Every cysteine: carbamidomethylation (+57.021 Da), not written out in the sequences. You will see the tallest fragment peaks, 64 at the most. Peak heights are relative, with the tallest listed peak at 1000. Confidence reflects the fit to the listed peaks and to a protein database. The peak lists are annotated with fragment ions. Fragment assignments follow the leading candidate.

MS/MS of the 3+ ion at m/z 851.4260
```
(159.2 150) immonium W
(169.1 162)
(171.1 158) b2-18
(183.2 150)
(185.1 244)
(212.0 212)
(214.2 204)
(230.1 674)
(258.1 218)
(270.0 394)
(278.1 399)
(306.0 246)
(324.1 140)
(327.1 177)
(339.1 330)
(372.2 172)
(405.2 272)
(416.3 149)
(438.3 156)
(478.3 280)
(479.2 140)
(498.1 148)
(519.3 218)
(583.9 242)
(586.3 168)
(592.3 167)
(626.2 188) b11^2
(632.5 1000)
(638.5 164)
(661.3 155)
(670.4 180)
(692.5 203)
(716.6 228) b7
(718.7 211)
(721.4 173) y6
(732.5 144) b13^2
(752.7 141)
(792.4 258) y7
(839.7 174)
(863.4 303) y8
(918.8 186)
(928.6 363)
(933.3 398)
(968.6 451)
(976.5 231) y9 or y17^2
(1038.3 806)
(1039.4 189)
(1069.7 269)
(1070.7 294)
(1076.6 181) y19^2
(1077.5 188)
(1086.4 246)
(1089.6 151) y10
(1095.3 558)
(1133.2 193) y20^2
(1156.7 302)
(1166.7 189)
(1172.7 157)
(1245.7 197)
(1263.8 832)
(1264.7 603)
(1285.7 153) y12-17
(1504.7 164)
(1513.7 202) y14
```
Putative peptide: STVLSLDWHPNNVLLAAGSCDFK(+8)
Match confidence: probable, 90%
Formula: C107[13C]6H174N28[15N]2O35S | Precursor error: -2.3 ppm | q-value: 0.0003

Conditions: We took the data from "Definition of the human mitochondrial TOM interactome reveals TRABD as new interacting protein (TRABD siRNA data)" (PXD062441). Source species: Homo sapiens. Conditions of this sample: strain: HEK293 Flp-In T-REx; material: whole cell lysate; medium: SILAC DMEM high glucose with 10% dialyzed FBS; time: 72 h after siRNA transfection; silac mix: TRABD siRNA versus non-targeting siRNA. Peptides were generated by digestion with trypsin. Which instrument and fragmentation? Orbitrap Ascend and HCD. Expect fragment mass errors of up to 0.5 m/z.